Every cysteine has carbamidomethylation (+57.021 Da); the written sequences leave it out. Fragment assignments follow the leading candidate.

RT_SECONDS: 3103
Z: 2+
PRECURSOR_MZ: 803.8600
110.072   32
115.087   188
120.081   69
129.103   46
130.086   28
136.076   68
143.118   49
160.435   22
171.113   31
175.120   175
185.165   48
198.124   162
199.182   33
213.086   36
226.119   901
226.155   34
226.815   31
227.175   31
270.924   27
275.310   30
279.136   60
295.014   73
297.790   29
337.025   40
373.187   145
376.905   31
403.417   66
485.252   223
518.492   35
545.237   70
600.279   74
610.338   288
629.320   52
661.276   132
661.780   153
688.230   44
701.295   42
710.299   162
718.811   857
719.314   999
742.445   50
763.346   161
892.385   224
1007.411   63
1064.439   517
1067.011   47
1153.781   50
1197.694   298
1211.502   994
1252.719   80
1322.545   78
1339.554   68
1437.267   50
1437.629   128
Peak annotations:
y1	175.120
y3	485.252
y4	600.279
y5	763.346
y6	892.385
y7	1007.411
y8	1064.439
y9	1211.502
y10	1339.554
y11^2	718.811
b2	171.113
y10-NH3	1322.545
y10-H2O^2	661.276
y11-NH3^2	710.299
a2	143.118
int(PQ-CO)	198.124
int(PQ)	226.119
int(PQF)	373.187
int(PQFGD)	545.237
immonium F	120.081
immonium Y	136.076
y10-H2O^2 isotope	661.780
y11^2 isotope	719.314
Best match: GLPQFGDEYDFYR, strong
Chemical formula: C75H99N17O23
Calculated monoisotopic mass: 1605.7100 Da
Precursor error: -2.8 ppm
Matched intensity: 76%
From protein: Exosome complex component 10 (EXOSC10, Q01780)
Protein's organism: Homo sapiens
Observed mass: 1605.705 Da
Order taken from the database: G1-L2, F11-Y12

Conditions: Source species: Homo sapiens. Acquired with HCD fragmentation.